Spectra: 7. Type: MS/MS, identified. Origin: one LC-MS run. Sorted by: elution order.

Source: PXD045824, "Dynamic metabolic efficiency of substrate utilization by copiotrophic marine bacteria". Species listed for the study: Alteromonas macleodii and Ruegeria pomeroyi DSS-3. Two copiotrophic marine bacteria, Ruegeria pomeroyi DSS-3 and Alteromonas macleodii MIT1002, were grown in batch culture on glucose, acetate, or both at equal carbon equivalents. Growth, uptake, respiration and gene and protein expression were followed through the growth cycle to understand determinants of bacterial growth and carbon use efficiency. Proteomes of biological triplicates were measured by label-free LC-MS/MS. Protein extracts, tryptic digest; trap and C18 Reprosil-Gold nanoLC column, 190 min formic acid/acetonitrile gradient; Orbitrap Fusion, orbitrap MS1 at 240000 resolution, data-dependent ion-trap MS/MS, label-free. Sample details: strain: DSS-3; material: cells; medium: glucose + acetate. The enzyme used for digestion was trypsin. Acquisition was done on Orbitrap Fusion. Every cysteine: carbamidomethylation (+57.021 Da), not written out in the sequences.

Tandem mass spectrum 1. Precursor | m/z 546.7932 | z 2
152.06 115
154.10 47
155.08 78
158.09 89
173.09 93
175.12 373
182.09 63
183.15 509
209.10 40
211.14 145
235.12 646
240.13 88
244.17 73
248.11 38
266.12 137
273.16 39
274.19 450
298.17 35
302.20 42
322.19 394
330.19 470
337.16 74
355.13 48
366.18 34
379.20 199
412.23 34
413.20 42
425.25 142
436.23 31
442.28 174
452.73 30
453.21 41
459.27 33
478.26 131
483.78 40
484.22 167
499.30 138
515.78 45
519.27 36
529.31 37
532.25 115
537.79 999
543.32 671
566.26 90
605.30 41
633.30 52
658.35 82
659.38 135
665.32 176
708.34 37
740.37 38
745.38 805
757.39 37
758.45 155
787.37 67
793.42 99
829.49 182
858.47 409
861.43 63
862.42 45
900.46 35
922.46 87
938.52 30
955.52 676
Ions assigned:
155.08	int PG
158.09	y1-NH3
175.12	y1
183.15	int PI-CO
211.14	int PI
235.12	b2
298.17	int PIS
330.19	b3-H2O
413.20	int PISD
425.25	y4-NH3
442.28	y4
478.26	y9²⁺
532.25	b5-H2O
537.79	precursor-H2O²⁺
543.32	y5
633.30	b6-H2O
658.35	y6
745.38	y7
787.37	b8-H2O
858.47	y8
900.46	b9-H2O
955.52	y9
Best candidate: HPISDTPGLR [99%]
Calculated monoisotopic mass: 1091.5724 Da
Likely co-fragmented peptide: TAEKVEDFR [z=2] - b2 173.09, y2 322.19, y4 566.26, y5 665.32, y6 793.42, y7 922.46

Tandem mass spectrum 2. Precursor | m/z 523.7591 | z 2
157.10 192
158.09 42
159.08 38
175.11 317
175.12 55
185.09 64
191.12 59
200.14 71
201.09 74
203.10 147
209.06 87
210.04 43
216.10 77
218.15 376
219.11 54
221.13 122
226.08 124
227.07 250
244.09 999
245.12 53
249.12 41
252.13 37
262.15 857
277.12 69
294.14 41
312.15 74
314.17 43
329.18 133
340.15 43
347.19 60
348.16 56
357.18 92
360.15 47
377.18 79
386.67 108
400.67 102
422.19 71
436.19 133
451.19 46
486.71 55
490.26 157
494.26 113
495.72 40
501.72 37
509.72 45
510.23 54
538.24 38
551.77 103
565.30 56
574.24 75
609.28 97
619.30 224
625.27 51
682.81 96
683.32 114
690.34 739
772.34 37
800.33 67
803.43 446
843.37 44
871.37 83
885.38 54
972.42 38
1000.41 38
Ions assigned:
158.09	y1-NH3
175.12	y1
201.09	int AE
216.10	a2
226.08	b2-H2O
227.07	b2-NH3
244.09	b2
245.12	y2-NH3
262.15	y2
314.17	int IAE
329.18	a3
340.15	b3-NH3
357.18	b3
360.15	y3-NH3
377.18	y3
490.26	y4
619.30	y5
690.34	y6
803.43	y7
Best candidate: DQIAEIDSR [99%]
Calculated monoisotopic mass: 1045.5040 Da

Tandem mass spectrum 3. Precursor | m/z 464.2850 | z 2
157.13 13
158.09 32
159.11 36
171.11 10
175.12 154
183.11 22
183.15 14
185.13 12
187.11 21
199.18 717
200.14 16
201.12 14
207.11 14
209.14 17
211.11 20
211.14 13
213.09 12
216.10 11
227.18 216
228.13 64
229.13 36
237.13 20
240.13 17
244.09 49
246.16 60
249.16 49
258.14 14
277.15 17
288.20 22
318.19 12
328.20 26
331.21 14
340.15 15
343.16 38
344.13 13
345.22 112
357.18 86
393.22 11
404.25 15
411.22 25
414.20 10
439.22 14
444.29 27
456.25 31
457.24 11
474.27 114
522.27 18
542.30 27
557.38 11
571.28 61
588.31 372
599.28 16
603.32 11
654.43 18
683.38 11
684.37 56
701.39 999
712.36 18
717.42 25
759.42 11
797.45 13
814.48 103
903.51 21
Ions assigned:
158.09	y1-NH3
171.11	int VA
175.12	y1
199.18	a2
200.14	int LN-CO
216.10	int NE-CO
227.18	b2
228.13	int LN
229.13	y2-NH3
244.09	int NE
246.16	y2
328.20	y3-NH3
343.16	int NEV
345.22	y3
357.18	int LNE
414.20	int NEVA
457.24	y4-NH3
474.27	y4
571.28	y5-NH3
588.31	y5
683.38	y6-H2O
684.37	y6-NH3
701.39	y6
797.45	y7-NH3
814.48	y7
Best candidate: LILNEVAR [99%]
Calculated monoisotopic mass: 926.5549 Da

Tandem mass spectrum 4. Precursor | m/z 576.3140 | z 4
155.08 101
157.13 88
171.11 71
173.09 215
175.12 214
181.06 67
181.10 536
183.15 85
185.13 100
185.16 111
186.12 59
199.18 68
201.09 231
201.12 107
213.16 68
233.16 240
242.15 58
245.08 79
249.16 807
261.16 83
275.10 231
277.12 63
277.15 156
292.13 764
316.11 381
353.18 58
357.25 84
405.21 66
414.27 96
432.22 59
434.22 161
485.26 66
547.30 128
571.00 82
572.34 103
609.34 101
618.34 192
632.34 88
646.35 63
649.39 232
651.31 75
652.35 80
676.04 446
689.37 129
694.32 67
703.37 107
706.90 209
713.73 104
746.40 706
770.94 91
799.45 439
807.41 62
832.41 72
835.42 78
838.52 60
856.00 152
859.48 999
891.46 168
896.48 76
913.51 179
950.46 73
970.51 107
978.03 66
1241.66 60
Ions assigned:
249.16	a2
277.15	b2
316.11	int AED
357.25	y3
414.27	y4
571.00	y17³⁺
572.34	y6
609.34	y18³⁺
649.39	y13²⁺
652.35	y19³⁺
676.04	y20³⁺
706.90	y14²⁺
713.73	y21³⁺
770.94	y15²⁺
799.45	y16²⁺
856.00	y17²⁺
913.51	y18²⁺
978.03	y19²⁺
Best candidate: YLAEDLGKDGIRVNSVSAGPIK [99%]
Calculated monoisotopic mass: 2301.2329 Da

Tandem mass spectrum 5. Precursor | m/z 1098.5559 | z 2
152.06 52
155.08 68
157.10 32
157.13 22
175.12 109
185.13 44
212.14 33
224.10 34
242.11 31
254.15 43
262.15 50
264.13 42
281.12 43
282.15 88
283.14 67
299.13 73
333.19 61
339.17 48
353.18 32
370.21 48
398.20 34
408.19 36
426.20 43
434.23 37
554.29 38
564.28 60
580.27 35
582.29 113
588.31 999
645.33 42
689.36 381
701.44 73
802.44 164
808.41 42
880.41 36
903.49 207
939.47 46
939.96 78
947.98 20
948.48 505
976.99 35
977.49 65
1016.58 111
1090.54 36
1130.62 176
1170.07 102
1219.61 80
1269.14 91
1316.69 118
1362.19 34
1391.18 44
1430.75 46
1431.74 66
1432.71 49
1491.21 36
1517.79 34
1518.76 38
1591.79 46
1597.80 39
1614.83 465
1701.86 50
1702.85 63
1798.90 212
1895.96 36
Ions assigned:
155.08	int GP
157.10	b2
175.12	y1
224.10	int SGP-H2O
242.11	int SGP
262.15	y2
264.13	int PPS-H2O
281.12	int PSN-H2O
282.15	int PPS
283.14	b4-H2O
299.13	int PSN
333.19	y3
339.17	int SGPP
370.21	a5
398.20	b5
434.23	y4
554.29	a7
564.28	b7-H2O
580.27	int PPSPSN
582.29	b7
588.31	y6
689.36	y7
802.44	y8
880.41	b10
903.49	y9
939.47	y18-H2O²⁺
939.96	y18-NH3²⁺
948.48	y18²⁺
976.99	y19²⁺
977.49	y19²⁺ isotope
1016.58	y10
1130.62	y11
1316.69	y12
1430.75	y13
1517.79	y14
1591.79	b16-NH3
1597.80	y15-NH3
1614.83	y15
1701.86	y16
1702.85	y16 isotope
1798.90	y17
1895.96	y18
Best candidate: GVSGPPSPSNWNLTLTPGTASR [99%]
Calculated monoisotopic mass: 2195.0971 Da

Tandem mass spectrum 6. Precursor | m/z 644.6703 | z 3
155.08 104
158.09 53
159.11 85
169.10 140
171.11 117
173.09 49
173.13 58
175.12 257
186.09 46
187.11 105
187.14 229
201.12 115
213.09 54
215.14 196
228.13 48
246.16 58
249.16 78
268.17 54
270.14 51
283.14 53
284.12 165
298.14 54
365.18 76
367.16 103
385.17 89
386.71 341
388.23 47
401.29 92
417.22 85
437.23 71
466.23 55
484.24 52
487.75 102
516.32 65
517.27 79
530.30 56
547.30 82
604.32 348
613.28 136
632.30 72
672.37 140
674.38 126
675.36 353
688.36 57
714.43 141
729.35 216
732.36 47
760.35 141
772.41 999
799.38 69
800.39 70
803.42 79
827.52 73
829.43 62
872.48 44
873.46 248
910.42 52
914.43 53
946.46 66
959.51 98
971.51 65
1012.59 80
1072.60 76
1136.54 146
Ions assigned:
155.08	int PG
158.09	y1-NH3
159.11	a2
169.10	b2-H2O
173.13	int TV-CO
175.12	y1
186.09	int AGG
187.11	b2
187.14	int IT-CO
201.12	int TV
215.14	int IT
270.14	int TPA
283.14	int PAGG
284.12	int PGE
385.17	int PGET
386.71	y8²⁺
437.23	y9²⁺
484.24	int PGETV
547.30	y5
604.32	y6
613.28	int PGETVE
675.36	y7
772.41	y8
799.38	b8
800.39	b8 isotope
873.46	y9
946.46	b9
Best candidate: VSPGETVEFITPAGGAMLR [99%]
Calculated monoisotopic mass: 1930.9822 Da

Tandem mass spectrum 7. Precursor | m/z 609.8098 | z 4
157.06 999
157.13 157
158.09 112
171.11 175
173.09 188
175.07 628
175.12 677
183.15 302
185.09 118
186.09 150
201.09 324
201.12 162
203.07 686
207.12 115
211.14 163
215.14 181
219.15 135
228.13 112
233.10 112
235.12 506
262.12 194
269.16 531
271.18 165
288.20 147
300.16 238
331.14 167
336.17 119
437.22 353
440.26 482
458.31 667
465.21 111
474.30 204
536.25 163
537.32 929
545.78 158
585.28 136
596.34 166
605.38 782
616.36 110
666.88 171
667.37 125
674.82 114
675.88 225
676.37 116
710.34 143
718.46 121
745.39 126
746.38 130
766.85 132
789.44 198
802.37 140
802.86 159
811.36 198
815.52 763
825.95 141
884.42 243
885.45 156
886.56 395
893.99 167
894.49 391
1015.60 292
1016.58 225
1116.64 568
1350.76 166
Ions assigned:
158.09	y1-NH3
171.11	int GL
173.09	int EA-CO
175.07	a2
175.12	y1
183.15	int PI-CO
201.09	int EA
203.07	b2
207.12	int PH-CO
211.14	int PI
235.12	int PH
262.12	int GGF
271.18	y2-NH3
288.20	y2
300.16	int GLE
336.17	int PHT
437.22	int HGLE
458.31	y4
465.21	int EPHT
536.25	int PHTEA
605.38	y5
666.88	y12-H2O²⁺
667.37	y12-NH3²⁺
675.88	y12²⁺
718.46	y6
745.39	y21³⁺
766.85	b15-H2O²⁺
802.37	b16-H2O²⁺
802.86	b16-H2O²⁺ isotope
811.36	b16²⁺
815.52	y7
886.56	y8
893.99	y16²⁺
1015.60	y9
1116.64	y10
1350.76	y12
Best candidate: SDGGFSVHGLEPHTEAPIFGILR [90%]
Calculated monoisotopic mass: 2435.2234 Da